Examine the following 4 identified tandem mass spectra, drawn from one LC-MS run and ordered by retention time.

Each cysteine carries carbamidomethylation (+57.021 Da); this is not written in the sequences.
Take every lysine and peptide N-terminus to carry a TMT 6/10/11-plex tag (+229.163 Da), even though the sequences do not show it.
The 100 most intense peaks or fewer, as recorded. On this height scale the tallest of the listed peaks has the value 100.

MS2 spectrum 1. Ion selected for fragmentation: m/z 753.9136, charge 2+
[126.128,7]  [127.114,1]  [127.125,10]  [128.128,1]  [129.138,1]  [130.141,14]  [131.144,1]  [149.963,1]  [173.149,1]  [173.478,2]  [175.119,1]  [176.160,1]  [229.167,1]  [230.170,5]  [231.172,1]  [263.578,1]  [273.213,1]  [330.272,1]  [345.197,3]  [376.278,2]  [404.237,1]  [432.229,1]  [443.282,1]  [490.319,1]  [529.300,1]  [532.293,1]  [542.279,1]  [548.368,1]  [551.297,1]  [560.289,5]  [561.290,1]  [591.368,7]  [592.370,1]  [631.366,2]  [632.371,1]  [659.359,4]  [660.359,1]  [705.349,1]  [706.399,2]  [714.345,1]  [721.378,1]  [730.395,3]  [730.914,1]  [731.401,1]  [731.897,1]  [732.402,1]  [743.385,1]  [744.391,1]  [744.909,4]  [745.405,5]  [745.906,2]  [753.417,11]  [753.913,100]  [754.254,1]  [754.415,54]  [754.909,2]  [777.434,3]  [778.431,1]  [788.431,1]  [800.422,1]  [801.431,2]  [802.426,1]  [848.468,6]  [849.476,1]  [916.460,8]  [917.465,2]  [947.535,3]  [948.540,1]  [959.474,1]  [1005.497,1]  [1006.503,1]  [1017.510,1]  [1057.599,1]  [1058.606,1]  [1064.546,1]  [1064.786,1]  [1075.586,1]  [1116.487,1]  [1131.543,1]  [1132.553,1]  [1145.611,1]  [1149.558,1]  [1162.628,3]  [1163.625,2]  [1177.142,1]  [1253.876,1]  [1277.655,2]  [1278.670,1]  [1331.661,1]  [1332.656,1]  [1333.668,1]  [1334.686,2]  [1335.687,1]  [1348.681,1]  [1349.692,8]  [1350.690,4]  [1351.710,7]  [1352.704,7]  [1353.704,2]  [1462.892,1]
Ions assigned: 126.128: tag reporter, 127.125: tag reporter, 128.128: tag reporter, 129.138: tag reporter, 130.141: tag reporter, 131.144: tag reporter, 230.170: cleaved tag, 231.172: cleaved tag isotope, 345.197: b1, 376.278: y1, 404.237: a2, 432.229: b2, 490.319: y2, 529.300: y8-H2O++, 532.293: a3, 542.279: b3-H2O, 560.289: b3, 561.290: b3 isotope, 591.368: y3, 592.370: y3 isotope, 631.366: a4, 632.371: a4 isotope, 659.359: b4, 660.359: b4 isotope, 706.399: y4, 730.395: b5, 731.401: b5 isotope, 744.909: parent-H2O++, 745.405: parent-NH3++, 745.906: parent-NH3++ isotope, 753.913: parent++, 754.415: parent++ isotope, 777.434: y5, 778.431: y5 isotope, 801.431: b6, 848.468: y6, 849.476: y6 isotope, 916.460: b7, 917.465: b7 isotope, 947.535: y7, 948.540: y7 isotope, 1017.510: b8, 1057.599: y8-H2O, 1058.606: y8-H2O isotope, 1075.586: y8, 1131.543: b9, 1132.553: b9 isotope, 1145.611: y9-NH3, 1162.628: y9, 1163.625: y9 isotope
Top candidate: DSQVAADTNK (confident)
Modified residues: only the fixed ones; Molecular formula: C57[13C]8H109N15[15N]2O23; Intensity explained: 80%; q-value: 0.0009; From protein: Peptidase C14 caspase domain-containing protein (CHLRE_12g517451v5, A0A2K3D3W9); Measured neutral mass: 1505.813 Da; Order taken from the database: none

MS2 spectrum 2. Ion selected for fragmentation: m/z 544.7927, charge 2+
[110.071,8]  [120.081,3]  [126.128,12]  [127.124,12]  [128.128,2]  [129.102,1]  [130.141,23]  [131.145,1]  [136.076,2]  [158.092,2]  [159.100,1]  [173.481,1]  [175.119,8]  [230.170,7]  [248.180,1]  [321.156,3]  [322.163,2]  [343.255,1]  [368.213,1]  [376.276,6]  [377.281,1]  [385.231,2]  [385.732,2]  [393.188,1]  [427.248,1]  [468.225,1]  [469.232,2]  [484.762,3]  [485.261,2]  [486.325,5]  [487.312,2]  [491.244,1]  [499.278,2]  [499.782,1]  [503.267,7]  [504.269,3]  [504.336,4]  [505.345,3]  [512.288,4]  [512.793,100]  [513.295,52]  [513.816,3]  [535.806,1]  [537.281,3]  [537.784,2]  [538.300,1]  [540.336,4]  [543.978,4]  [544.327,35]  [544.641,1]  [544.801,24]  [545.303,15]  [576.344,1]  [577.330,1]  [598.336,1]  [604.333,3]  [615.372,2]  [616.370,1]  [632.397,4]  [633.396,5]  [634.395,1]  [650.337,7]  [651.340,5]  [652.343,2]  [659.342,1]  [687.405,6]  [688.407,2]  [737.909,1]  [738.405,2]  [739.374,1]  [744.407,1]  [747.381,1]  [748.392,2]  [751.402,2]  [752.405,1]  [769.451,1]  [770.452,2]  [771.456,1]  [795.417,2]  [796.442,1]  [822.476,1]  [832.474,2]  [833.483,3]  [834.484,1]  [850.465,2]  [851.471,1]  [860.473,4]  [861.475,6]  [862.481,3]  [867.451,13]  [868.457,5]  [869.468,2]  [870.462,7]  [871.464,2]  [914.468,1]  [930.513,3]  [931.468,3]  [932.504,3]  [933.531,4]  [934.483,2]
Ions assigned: 120.081: imm(F), 126.128: tag reporter, 127.124: tag reporter, 128.128: tag reporter, 130.141: tag reporter, 131.145: tag reporter, 136.076: imm(Y), 158.092: y1-NH3, 175.119: y1, 230.170: cleaved tag, 321.156: y2-NH3, 393.188: y6-NH3++, 427.248: b3-CH4SO, 468.225: y3-NH3, 491.244: b3, 512.793: parent-CH4SO++, 513.295: parent-CH4SO++ isotope, 540.336: b4-CH4SO, 598.336: y4, 604.333: b4, 687.405: b5-CH4SO, 688.407: b5-CH4SO isotope, 751.402: b5, 752.405: b5 isotope, 850.465: b6-CH4SO, 851.471: b6-CH4SO isotope, 914.468: b6
Top candidate: GGM[Oxidation]IFYR (probable)
Modified residues: oxidation on M3; Molecular formula: C47[13C]4H78N11[15N]O12S; Intensity explained: 49%; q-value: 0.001; From protein: Serine hydroxymethyltransferase (CHLRE_09g411900v5, A8J4R9); Measured neutral mass: 1087.571 Da; Order taken from the database: G1-M3

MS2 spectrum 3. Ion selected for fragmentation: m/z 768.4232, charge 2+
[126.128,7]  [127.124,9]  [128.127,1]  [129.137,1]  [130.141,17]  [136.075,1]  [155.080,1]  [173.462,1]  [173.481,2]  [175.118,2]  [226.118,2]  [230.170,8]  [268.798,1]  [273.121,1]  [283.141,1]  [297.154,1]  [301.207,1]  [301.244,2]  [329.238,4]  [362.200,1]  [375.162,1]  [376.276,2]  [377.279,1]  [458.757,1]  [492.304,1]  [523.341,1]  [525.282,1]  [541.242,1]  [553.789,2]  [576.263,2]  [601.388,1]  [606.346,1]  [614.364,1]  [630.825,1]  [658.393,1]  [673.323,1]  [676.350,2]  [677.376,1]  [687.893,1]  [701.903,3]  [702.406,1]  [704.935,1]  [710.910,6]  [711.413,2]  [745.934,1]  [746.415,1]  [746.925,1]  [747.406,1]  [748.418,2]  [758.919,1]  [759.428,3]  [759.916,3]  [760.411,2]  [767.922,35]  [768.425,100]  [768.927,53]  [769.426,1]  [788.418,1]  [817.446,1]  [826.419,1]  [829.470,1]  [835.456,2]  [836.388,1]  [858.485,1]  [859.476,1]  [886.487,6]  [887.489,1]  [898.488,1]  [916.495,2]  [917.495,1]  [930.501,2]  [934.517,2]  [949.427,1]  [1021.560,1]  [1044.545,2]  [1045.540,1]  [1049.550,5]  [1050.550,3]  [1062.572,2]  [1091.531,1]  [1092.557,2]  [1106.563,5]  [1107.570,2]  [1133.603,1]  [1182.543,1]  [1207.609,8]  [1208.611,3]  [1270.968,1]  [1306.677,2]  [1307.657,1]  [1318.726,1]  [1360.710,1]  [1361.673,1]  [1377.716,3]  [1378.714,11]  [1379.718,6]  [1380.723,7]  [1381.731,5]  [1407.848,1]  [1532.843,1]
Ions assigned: 126.128: tag reporter, 127.124: tag reporter, 128.127: tag reporter, 129.137: tag reporter, 130.141: tag reporter, 136.075: imm(Y), 230.170: cleaved tag, 273.121: y2-NH3, 301.244: a1, 329.238: b1, 492.304: b2, 606.346: b3, 677.376: b4, 701.903: b11++, 702.406: b11++ isotope, 748.418: b5, 759.428: parent-H2O++, 759.916: parent-NH3++, 760.411: parent-NH3++ isotope, 768.425: parent++, 768.927: parent++ isotope, 769.426: parent++ 2nd isotope, 788.418: y7, 817.446: b6-H2O, 835.456: b6, 859.476: y8, 916.495: b7-H2O, 917.495: b7-H2O isotope, 930.501: y9, 934.517: b7, 1044.545: y10, 1045.540: y10 isotope, 1062.572: b8, 1133.603: b9, 1207.609: y11, 1208.611: y11 isotope
Top candidate: VYNAASVQALRD (confident)
Modified residues: only the fixed ones; Molecular formula: C64[13C]4H111N18[15N]O21; Intensity explained: 62%; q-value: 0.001; From protein: ribose-phosphate diphosphokinase (CHLRE_08g378850v5, A0A2K3DHX3); Measured neutral mass: 1534.832 Da; Order taken from the database: L10-R11

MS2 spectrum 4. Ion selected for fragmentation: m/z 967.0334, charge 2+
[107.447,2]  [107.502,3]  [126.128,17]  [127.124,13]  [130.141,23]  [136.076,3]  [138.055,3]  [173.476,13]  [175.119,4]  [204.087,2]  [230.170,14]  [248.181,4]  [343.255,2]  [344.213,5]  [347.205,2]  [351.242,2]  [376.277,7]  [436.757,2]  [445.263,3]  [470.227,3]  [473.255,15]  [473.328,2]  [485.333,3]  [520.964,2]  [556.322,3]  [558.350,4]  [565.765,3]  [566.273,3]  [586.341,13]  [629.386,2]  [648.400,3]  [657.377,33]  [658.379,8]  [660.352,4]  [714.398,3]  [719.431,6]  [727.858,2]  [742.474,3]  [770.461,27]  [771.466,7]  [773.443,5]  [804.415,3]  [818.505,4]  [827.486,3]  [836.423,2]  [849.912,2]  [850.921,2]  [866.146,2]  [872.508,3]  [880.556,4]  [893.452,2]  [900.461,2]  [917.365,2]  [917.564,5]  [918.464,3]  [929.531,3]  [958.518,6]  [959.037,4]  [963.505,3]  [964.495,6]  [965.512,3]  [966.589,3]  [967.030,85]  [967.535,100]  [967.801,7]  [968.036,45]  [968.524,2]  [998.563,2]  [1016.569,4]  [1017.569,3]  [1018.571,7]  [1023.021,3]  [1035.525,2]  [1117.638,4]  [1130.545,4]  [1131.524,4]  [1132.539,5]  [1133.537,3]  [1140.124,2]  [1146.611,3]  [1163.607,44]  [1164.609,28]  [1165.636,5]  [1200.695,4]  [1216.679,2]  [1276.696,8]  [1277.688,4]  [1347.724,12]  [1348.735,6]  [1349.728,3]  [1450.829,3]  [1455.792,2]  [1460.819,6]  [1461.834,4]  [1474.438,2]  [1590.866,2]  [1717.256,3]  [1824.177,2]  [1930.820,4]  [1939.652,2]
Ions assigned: 126.128: tag reporter, 127.124: tag reporter, 130.141: tag reporter, 136.076: imm(Y), 175.119: y1, 230.170: cleaved tag, 344.213: b1, 347.205: y3, 445.263: a2, 473.255: b2, 558.350: a3, 586.341: b3, 629.386: a4, 657.377: b4, 658.379: b4 isotope, 770.461: b5, 771.466: b5 isotope, 804.415: y8, 958.518: parent-NH3++, 967.030: parent++, 967.535: parent++ isotope, 968.036: parent++ 2nd isotope, 1163.607: y11, 1164.609: y11 isotope, 1276.696: y12, 1347.724: y13, 1348.735: y13 isotope, 1349.728: y13 2nd isotope, 1460.819: y14, 1461.834: y14 isotope
Top candidate: NEIAIPVYGSIAEATR (confident)
Modified residues: only the fixed ones; Molecular formula: C83[13C]4H142N21[15N]O27; Intensity explained: 70%; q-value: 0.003; From protein: ATP citrate synthase (CHLRE_02g088600v5, A0A2K3E135); Measured neutral mass: 1932.052 Da; Order taken from the database: P6-Y8, G9-E13, A14-T15

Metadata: Species: Chlamydomonas reinhardtii. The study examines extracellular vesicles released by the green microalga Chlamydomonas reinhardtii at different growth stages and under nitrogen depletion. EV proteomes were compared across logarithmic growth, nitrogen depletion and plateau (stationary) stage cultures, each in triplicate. Proteolysis was carried out with trypsin. MS/MS on Orbitrap Fusion, fragmentation by HCD.